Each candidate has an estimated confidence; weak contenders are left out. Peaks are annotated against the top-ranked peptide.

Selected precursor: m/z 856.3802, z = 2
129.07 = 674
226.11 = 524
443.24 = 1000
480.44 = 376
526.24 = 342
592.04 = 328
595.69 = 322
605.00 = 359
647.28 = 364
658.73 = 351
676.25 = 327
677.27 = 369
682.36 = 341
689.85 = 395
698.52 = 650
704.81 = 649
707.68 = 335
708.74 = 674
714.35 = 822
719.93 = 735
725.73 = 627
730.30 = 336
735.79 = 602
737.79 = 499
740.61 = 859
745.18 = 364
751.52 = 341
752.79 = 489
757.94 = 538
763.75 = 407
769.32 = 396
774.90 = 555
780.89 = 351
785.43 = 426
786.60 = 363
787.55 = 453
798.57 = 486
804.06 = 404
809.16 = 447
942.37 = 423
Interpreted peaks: no assignments
Call: unknown
Observed mass: 1710.746 Da

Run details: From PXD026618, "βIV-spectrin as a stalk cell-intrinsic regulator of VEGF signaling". Organism: Mus musculus. The measurements were made on Orbitrap Fusion Lumos. Fragment masses are of low resolution, good to about 0.5 m/z.